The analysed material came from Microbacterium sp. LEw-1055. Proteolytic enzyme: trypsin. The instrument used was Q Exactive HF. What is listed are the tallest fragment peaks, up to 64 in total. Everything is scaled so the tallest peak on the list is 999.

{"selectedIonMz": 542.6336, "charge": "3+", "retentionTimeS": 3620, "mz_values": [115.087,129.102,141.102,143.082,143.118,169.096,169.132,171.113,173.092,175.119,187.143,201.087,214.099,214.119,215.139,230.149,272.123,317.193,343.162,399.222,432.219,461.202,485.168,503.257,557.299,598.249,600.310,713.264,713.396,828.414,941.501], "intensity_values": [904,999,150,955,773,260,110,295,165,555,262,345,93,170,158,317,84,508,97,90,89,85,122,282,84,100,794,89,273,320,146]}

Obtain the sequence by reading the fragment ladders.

Since the precursor at m/z 542.6336 has charge 3+, its neutral mass is 1624.879 Da.

With water plus a proton (19.018) as the starting point, the y ladder from the C-terminus reads:
y1 175.119: +156.101 = R
y3 317.193: +142.074 = tentatively A + A
y4 432.219: +115.026 = D
y5 503.257: +71.038 = A
y6 600.310: +97.053 = P
y7 713.396: +113.086 = L/I
y8 828.414: +115.018 = D
y9 941.501: +113.087 = L/I
The gap from the last y ion to the whole peptide (MH+) is 684.39, which corresponds to a stretch that the mass alone does not identify

The b ions, taken from the N-terminus, build up from a proton (1.007):
b2 143.082: +142.075 = tentatively A + A
b3 214.119: +71.037 = A
b4 343.162: +129.043 = E
b6 557.299: +214.137 = a mass that would fit L/I + T

Given the precursor mass, the b ion at 557.299 and the y ion at 941.501 break bonds that are 128.09 apart: K

So far the sequence reads <gap 142.075>AE<gap 214.137>KLDLPAD<gap 142.074>R, with masses in place of the unread parts. L stands for leucine or isoleucine, which have the same mass.

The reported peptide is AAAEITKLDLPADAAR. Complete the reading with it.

Gap 142.075 -> AA (142.074)
Gap 214.137 -> IT (214.132)
Gap 142.074 -> AA (142.074)
The whole peptide comes to 1624.878 Da, against 1624.879 measured.

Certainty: 0.99
Matched peaks: [(115.087, "a2"), (141.102, "PA-28 internal"), (143.082, "b2"), (169.096, "PA internal"), (173.092, "AE-28 internal"), (175.119, "y1"), (187.143, "IT-28 internal"), (201.087, "AE internal"), (214.119, "b3"), (215.139, "IT internal"), (230.149, "TK internal"), (272.123, "AAE internal"), (317.193, "y3"), (343.162, "b4"), (432.219, "y4"), (503.257, "y5"), (557.299, "b6"), (600.310, "y6"), (713.396, "y7"), (828.414, "y8"), (941.501, "y9")]